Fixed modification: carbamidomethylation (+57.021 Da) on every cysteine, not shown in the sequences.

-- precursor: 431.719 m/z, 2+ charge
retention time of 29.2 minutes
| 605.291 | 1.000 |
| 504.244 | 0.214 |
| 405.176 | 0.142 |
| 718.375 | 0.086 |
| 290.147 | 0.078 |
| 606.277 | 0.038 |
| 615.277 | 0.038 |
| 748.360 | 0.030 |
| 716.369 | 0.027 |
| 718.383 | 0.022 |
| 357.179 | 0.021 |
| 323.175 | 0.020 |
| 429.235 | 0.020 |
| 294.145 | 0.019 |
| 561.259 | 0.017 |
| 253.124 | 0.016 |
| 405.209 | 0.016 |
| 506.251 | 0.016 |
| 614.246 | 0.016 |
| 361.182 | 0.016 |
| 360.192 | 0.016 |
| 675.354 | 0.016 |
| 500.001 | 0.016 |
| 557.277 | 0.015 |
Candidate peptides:
- GSITVDDR	0.99
Formula: C34H59N11O15; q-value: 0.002; Precursor neutral mass: 861.423 Da
Ion assignments: y(2) = 290.15; y(5)-H2O^2 = 294.15; y(3) = 405.18; internal ITVD = 429.24; y(4) = 504.24; y(5) = 605.29; y(6) = 718.38

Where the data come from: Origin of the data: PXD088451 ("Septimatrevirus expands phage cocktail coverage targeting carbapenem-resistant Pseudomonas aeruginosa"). Proteins were digested with trypsin. Acquisition was done on timsTOF HT.